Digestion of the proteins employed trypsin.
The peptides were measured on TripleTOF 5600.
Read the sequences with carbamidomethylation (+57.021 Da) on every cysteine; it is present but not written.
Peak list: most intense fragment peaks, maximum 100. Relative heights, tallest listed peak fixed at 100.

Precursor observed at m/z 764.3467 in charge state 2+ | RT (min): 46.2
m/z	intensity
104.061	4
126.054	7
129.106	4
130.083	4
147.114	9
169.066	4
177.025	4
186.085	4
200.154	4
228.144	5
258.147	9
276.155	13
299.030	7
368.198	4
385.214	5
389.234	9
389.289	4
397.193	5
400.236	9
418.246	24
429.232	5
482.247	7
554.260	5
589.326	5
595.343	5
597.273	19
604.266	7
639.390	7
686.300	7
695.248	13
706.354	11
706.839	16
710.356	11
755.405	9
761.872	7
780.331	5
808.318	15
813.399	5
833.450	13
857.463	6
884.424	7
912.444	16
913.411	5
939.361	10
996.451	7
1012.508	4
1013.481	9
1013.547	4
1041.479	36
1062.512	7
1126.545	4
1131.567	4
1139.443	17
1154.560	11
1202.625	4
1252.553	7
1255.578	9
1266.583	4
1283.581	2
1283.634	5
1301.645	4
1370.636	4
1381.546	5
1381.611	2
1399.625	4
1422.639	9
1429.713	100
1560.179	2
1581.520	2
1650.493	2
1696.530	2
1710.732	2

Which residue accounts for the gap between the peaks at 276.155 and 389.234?
With a residue mass of 113.084, leucine or isoleucine (L/I) matches the gap of 113.079.

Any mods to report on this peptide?
Yes, this peptide has phosphorylation on S4.

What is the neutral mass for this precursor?
That works out to 1526.679 Da: (m/z − 1.00728) × 2.

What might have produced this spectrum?
RAAS[+79.9663]NDLMAELEK
Assignment confidence: 99%
Close rivals: none

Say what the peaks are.
147.114 y1+, 276.155 y2+, 389.234 y3+, 589.326 y5+, 833.450 y7+, 1062.512 y9+, 686.300 y12++, 228.144 b2+, 695.248 b6+, 939.361 b8+, 1139.443 b10+, 1252.553 b11+, 258.147 y2-H2O+, 368.198 b4-H3PO4+, 482.247 b5-H3PO4+, 597.273 b6-H3PO4+, 710.356 b7-H3PO4+, 912.444 b9-H3PO4+, 1041.479 b10-H3PO4+, 1154.560 b11-H3PO4+, 1283.581 b12-H3PO4+, 200.154 a2+

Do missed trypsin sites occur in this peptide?
1, located after R1.

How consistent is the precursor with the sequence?
Against the calculated m/z of 764.3473, the error is -0.8 ppm.